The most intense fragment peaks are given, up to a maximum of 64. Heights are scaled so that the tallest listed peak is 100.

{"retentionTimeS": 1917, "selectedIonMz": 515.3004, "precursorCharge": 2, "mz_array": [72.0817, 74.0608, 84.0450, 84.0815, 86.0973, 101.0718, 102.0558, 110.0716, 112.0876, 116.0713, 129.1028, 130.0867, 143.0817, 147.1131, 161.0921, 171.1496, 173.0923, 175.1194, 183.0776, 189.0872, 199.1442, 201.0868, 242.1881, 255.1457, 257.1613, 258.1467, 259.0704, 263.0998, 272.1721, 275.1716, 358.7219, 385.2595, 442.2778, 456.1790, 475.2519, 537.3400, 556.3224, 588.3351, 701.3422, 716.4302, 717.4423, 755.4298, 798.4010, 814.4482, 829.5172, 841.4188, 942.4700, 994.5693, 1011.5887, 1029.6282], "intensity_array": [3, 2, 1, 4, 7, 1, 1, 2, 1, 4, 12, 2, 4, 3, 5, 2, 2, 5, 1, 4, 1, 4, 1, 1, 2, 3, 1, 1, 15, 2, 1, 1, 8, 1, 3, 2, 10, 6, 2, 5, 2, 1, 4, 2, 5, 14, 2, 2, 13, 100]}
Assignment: EAIKLAEQK
Reliability: 99%
Lower-ranked matches: n/a
Modifications: none
Share of listed intensity explained: 24%
Protein: Ribosome biogenesis protein SLX9 homolog (SLX9, Q9NSI2)
Precursor neutral mass: 1028.586 Da
Annotation: 84.0450 imm. E-18; 84.0815 imm. K-17; 86.0973 imm. L/I; 101.0718 imm. Q; 102.0558 a1; 129.1028 y1-18; 130.0867 y1-17; 147.1131 y1; 173.0923 a2; 183.0776 b2-18; 201.0868 b2; 257.1613 y2-18; 258.1467 y2-17; 275.1716 y2; 358.7219 y6^2; 475.2519 y4; 537.3400 b5-18; 588.3351 y5; 716.4302 y6; 755.4298 b7; 829.5172 y7

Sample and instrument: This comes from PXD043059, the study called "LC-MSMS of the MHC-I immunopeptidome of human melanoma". Organism(s): Homo sapiens. Sample details: extract: MHC class I immunoprecipitated peptides. Enzyme: none (no digestion step). Measured on orbitrap.